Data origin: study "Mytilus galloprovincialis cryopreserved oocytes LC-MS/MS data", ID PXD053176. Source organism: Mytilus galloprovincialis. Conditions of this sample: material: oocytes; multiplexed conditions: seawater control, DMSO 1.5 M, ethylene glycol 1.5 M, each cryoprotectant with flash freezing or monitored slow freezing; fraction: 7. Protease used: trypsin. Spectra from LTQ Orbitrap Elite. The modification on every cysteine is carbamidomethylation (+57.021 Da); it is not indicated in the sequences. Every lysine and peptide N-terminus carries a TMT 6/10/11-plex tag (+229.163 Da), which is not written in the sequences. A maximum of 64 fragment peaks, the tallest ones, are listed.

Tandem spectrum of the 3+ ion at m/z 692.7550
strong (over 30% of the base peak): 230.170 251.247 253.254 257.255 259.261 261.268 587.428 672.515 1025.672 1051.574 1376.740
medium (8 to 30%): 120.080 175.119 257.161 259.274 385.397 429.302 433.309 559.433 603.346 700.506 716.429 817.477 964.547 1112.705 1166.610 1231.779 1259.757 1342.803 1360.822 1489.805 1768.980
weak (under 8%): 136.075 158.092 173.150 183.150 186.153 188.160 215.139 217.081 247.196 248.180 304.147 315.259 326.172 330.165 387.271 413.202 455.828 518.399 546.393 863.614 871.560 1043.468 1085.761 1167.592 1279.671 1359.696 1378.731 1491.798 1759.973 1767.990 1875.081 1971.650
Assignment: KLPLDSFTLSEIVR (prob. 99%)
Modified residues: only the fixed ones; Molecular formula: C90[13C]8H164N20[15N]2O26; Theoretical neutral mass: 2075.2396 Da; Intensity explained: 50%; Backbone bonds with an ion: 10 of 13; Protein's organism: Mytilus galloprovincialis; Neutral mass: 2075.243 Da
Assignments: 175.119 y1 +R, 387.271 y3 +IV, 603.346 y5 +SE, 716.429 y6 +L, 817.477 y7 +T, 964.547 y8 +F, 1051.574 y9 +S, 1166.610 y10 +D, 1376.740 y12 +PL, 587.428 b1 +K, 700.506 b2 +L, 455.828 b4^2 +PL, 1025.672 b5 +D, 1112.705 b6 +S, 1360.822 b8 +FT, 158.092 y1-NH3, 257.161 y2-NH3, 1342.803 b8-H2O, 559.433 a1, 672.515 a2, 215.139 internal TL, 217.081 internal SE, 326.172 internal PLD, 330.165 internal LSE, 413.202 internal PLDS, 120.080 imm. F, 230.170 cleaved tag